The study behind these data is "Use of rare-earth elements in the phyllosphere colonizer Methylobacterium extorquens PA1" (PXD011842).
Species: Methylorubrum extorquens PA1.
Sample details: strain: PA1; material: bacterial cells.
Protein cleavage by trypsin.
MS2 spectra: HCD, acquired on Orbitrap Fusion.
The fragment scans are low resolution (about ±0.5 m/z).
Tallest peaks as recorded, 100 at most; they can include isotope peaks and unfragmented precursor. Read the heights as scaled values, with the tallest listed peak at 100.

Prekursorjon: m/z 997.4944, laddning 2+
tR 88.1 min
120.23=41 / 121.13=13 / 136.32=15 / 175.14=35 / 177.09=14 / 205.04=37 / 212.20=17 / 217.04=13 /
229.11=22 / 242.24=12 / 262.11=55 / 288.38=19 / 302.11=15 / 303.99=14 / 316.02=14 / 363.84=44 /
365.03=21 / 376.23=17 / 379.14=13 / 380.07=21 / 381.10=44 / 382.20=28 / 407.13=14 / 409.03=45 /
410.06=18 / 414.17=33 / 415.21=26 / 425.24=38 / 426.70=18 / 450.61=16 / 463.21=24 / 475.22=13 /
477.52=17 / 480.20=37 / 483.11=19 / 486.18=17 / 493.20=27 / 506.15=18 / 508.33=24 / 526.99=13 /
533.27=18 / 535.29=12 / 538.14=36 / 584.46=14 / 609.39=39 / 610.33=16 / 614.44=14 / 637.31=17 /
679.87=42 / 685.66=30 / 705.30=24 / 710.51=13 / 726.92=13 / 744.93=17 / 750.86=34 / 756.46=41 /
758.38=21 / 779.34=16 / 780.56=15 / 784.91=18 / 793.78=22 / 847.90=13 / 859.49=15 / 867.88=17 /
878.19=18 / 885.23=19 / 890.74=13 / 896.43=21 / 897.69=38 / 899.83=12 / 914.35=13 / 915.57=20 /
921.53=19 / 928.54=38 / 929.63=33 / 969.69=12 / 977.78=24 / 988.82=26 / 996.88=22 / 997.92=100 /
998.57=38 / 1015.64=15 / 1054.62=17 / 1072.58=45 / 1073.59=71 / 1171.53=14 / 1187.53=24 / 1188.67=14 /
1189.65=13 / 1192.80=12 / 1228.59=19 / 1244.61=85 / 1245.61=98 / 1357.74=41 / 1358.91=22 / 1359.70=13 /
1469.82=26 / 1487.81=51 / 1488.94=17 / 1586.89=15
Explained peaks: imm(F) 120.23; y1+ 175.14; a2+ 177.09; b2+ 205.04; b3+ 262.11; y3+ 425.24; b5+ or y9++ 508.33; b6+ 637.31; y6+ 756.46; a8+ 779.34; y8+ 928.54; y9+ 1015.64; y10+ 1072.58; y11+ 1187.53; y11+ 13C 1188.67; y12+ 1244.61; y13+ 1357.74; y13+ 13C 1358.91
First choice: GFGFVELGDGSGDAFLHIR 0.99
Mods: none
Mass error: +2.4 ppm
Bond coverage: 11 of 18
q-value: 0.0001